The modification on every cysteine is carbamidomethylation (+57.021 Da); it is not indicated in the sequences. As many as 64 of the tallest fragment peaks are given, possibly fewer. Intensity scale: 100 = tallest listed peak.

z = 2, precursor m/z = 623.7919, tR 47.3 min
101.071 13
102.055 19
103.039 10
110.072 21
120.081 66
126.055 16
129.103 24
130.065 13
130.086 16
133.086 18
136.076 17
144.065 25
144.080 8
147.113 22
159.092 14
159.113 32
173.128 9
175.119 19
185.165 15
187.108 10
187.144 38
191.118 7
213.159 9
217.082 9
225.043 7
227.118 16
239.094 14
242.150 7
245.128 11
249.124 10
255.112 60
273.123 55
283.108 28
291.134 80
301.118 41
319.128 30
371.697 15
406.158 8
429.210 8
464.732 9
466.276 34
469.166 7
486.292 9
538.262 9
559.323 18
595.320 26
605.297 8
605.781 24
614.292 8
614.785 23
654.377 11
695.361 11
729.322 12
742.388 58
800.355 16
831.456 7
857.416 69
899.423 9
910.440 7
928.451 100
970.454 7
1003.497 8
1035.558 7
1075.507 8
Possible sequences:
- [Acetyl]-EFADFEYRK (very strong, 99%)
Elemental formula: C58H79N13O18 | Matched intensity: 52% | Source protein: Protein LSM14 homolog A (LSM14A, Q8ND56) | Position in protein: 449-457 | Taxon: Homo sapiens | Neutral mass: 1245.569 Da | Residues the ladder does not order: Y7-R8
Interpreted peaks: 928.451 -> y7, 291.134 -> a2, 857.416 -> y6, 120.081 -> imm(F), 742.388 -> y5, 301.118 -> b2-H2O, 466.276 -> y3, 319.128 -> b2, 595.320 -> y4, 144.065 -> a1, 129.103 -> y1-H2O, 614.785 -> prec-H2O++, 147.113 -> y1, 102.055 -> imm(E), 136.076 -> imm(Y), 130.086 -> y1-NH3, 371.697 -> y5++, 538.262 -> y8++, 464.732 -> y7++, 429.210 -> y6++, 910.440 -> y7-H2O

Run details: Sample from Homo sapiens. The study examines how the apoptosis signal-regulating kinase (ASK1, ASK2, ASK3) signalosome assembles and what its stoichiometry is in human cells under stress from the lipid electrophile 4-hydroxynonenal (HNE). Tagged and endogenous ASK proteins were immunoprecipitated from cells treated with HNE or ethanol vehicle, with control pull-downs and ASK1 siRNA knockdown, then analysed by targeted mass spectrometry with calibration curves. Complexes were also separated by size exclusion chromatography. The proteins underwent trypsin digestion. Fragmentation was carried out by HCD.